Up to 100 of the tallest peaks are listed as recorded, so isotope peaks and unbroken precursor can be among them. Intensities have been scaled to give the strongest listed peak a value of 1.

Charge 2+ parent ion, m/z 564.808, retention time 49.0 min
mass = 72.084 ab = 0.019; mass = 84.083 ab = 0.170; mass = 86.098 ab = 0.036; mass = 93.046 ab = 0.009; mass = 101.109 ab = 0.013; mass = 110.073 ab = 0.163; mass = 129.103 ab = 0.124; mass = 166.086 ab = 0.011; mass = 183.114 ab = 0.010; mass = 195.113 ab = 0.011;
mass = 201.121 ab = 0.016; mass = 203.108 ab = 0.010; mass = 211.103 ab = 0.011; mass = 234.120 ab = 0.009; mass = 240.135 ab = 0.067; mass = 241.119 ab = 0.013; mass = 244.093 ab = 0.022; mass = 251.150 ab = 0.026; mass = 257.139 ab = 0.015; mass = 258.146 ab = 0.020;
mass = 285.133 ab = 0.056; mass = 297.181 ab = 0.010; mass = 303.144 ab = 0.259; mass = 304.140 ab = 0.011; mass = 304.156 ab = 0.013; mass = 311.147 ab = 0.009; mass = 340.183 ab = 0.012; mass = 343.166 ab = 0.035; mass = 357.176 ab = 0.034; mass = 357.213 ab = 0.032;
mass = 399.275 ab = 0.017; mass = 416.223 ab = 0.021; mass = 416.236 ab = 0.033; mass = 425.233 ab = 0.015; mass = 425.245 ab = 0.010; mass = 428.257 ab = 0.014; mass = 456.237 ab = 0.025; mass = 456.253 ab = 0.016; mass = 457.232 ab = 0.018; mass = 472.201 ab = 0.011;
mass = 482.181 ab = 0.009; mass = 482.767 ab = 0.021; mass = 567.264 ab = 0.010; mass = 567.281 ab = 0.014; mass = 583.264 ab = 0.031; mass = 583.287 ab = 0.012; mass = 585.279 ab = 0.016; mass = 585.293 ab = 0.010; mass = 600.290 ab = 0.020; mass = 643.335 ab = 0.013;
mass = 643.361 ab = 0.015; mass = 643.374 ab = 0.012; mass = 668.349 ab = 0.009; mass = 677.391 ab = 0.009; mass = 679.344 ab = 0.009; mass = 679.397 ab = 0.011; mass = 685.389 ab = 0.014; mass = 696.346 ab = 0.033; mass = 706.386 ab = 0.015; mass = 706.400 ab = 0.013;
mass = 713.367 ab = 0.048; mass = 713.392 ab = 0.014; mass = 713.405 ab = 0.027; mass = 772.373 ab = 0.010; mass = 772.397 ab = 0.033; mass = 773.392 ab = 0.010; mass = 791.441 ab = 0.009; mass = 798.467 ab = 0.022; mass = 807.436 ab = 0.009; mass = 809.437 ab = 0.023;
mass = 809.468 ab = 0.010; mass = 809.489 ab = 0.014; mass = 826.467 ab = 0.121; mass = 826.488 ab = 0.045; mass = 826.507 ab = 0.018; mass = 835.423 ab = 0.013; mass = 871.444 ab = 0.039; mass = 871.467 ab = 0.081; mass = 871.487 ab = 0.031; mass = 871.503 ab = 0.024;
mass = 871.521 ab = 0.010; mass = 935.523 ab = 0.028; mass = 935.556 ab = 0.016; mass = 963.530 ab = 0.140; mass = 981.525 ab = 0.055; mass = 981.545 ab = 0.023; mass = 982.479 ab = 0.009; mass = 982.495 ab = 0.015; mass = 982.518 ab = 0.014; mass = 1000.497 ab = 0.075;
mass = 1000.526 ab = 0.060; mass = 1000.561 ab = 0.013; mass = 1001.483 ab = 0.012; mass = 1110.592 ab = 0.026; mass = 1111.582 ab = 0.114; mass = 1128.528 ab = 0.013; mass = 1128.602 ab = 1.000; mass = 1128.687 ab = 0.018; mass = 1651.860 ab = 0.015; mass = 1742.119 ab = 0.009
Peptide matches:
1. KEVENLLHF: 0.99
Explained intensity: 66%; Bonds covered: 8 of 8; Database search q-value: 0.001; Protein match: Helicase ARIP4 (RAD54L2, Q9Y4B4); Species: Homo sapiens; Precursor neutral mass: 1127.601 Da; Order not shown by the fragments: none
Peak labels: p = 1128.602, y2 = 303.144, imm. K-NH3 = 84.083, imm. H = 110.073, b8 = 963.530, b7 = 826.467, y7 = 871.467, y8 = 1000.497, b2-H2O = 240.135, y2-H2O = 285.133, imm. L/I = 86.098, int. VEN = 343.166, int. ENL = 357.176, b6-NH3 = 696.346, y6 = 772.397, b3 = 357.213, b5-NH3 = 583.264, a8 = 935.523, b7-NH3 = 809.437, a7 = 798.467, y3 = 416.223, b5 = 600.290, b2 = 258.146, y8-H2O = 982.495, y5 = 643.361, b6 = 713.392, a6 = 685.389, b2-NH3 = 241.119, a1 = 101.109, b3-NH3 = 340.183, int. EVEN = 472.201, y1 = 166.086, y6 13C = 773.392

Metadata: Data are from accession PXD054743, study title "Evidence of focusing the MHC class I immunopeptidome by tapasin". Sample source (organism): Homo sapiens. The study asks whether the peptide-editing chaperone tapasin focuses the MHC class I peptide repertoire toward high-affinity ligands. MHC class I peptides were eluted from 721.220 cells engineered to express tapasin and one of three closely related allomorphs: HLA-B*44:02 (tapasin dependent), HLA-B*44:05 (tapasin independent) or HLA-B*44:05 W147A (tapasin dependent). The peptides of each line were fractionated into pools and analysed by mass spectrometry. Sample details: strain: LCL 721.220; material: B-lymphoblast cell line; genotype: HLA-B*44:05 W147A mutant with tapasin; extract: MHC class I immunoaffinity purified peptides, acid eluted; fraction: 4. No digest: the peptides were measured without adding a protease. The instrument used was TripleTOF 5600.